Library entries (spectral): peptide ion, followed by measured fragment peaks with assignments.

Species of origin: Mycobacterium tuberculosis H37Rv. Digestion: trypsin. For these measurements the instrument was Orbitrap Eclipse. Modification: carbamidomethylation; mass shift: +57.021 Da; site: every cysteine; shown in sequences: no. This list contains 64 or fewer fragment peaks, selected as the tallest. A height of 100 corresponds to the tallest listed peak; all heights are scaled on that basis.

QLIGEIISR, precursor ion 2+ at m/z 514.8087
120.081 ... 4
129.066 ... 3
129.102 ... 43
136.076 ... 4
143.118 ... 4 (int IG-CO)
158.093 ... 3 (y(1)-NH3)
159.113 ... 3
171.113 ... 5 (int IG)
171.150 ... 4
175.119 ... 14 (y(1))
181.659 ... 5
183.150 ... 7
185.165 ... 58
187.071 ... 5 (int GE)
196.145 ... 23
197.129 ... 20
199.143 ... 4
199.181 ... 3
211.144 ... 3
213.160 ... 17
214.155 ... 30 (a(2))
224.140 ... 20 (b(2)-H2O)
225.123 ... 3 (b(2)-NH3)
233.129 ... 4
236.005 ... 4
242.150 ... 15 (b(2))
242.186 ... 8
245.125 ... 3 (y(2)-NH3)
262.151 ... 9 (y(2))
263.139 ... 6
284.197 ... 7 (int LIG)
300.155 ... 8 (int IGE)
310.215 ... 4
337.223 ... 6 (b(3)-H2O)
338.211 ... 6 (b(3)-NH3)
355.235 ... 6 (b(3))
375.236 ... 14 (y(3))
395.232 ... 4 (b(4)-NH3)
488.319 ... 26 (y(4))
495.754 ... 15
505.804 ... 57 (parent-H2O++)
505.887 ... 3
524.275 ... 4 (b(5)-NH3)
530.301 ... 3
550.797 ... 3
551.291 ... 5
559.802 ... 19
601.345 ... 7
617.362 ... 16 (y(5))
656.371 ... 3 (y(6)-H2O)
665.880 ... 4
671.368 ... 4
674.384 ... 100 (y(6))
730.391 ... 8
754.412 ... 5
769.454 ... 3 (y(7)-H2O)
787.468 ... 91 (y(7))
817.439 ... 6
818.408 ... 6
893.449 ... 10
900.553 ... 6 (y(8))
931.484 ... 3
973.475 ... 6
990.499 ... 100
Certainty: very strong

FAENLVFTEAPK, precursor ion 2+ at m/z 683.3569
110.071 ... 20
119.049 ... 22
120.081 ... 84 (imm. F)
129.102 ... 21 (y(1)-H2O)
133.065 ... 18
136.076 ... 47
143.118 ... 22
147.113 ... 21 (y(1))
147.660 ... 42
157.061 ... 21
173.128 ... 69
175.119 ... 44
185.164 ... 15
191.118 ... 54 (a(2))
201.123 ... 38
203.066 ... 26
219.113 ... 40 (b(2))
226.118 ... 18
233.129 ... 36
234.144 ... 18
237.124 ... 32
244.092 ... 17
244.166 ... 50 (y(2))
261.124 ... 19
272.162 ... 25
286.105 ... 30
304.115 ... 18
315.202 ... 18 (y(3))
386.205 ... 17
417.175 ... 15
421.171 ... 18
516.352 ... 26
545.295 ... 25 (y(5))
561.429 ... 23
597.279 ... 16
634.355 ... 21
636.350 ... 30
665.390 ... 25
692.359 ... 100 (y(6))
717.370 ... 23
754.702 ... 26
755.034 ... 32
755.369 ... 26
775.359 ... 26
791.432 ... 85 (y(7))
805.423 ... 16
831.400 ... 23
831.900 ... 83
861.446 ... 16
888.441 ... 40
894.937 ... 15
900.512 ... 50
904.509 ... 17 (y(8))
914.930 ... 17
923.478 ... 17
923.959 ... 95
956.933 ... 20
1001.502 ... 24
1002.476 ... 17
1006.449 ... 16
1018.550 ... 27 (y(9))
1088.585 ... 19
1131.560 ... 17
1147.593 ... 27 (y(10))
Certainty: very strong

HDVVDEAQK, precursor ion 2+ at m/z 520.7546
110.071 ... 35 (imm. H)
129.102 ... 16 (y(1)-H2O)
130.086 ... 7 (y(1)-NH3)
147.113 ... 12 (y(1))
149.045 ... 63
150.045 ... 16
151.042 ... 12
160.384 ... 4
167.056 ... 15
175.119 ... 8
181.109 ... 7
181.655 ... 7
209.432 ... 4
221.084 ... 17
222.084 ... 8
223.064 ... 17
253.094 ... 34 (b(2))
258.147 ... 7 (y(2)-NH3)
275.170 ... 6 (y(2))
281.052 ... 100
283.050 ... 72
294.148 ... 15
299.062 ... 73
301.060 ... 49
328.965 ... 6
329.193 ... 4
341.019 ... 6
342.019 ... 9
343.019 ... 15
344.978 ... 22
346.208 ... 8 (y(3))
346.975 ... 29
352.162 ... 12 (b(3))
359.031 ... 11
360.028 ... 9
361.027 ... 14
415.040 ... 14
416.038 ... 26
417.036 ... 50
420.217 ... 5
420.704 ... 6
456.321 ... 18
457.317 ... 7
475.252 ... 10 (y(4))
511.756 ... 6 (parent-H2O++)
566.256 ... 11 (b(5))
695.302 ... 18 (b(6))
729.382 ... 6
766.337 ... 16 (b(7))
788.416 ... 22 (y(7))
789.443 ... 8
894.380 ... 8
903.447 ... 33 (y(8))
904.438 ... 7
1000.458 ... 5
Certainty: very strong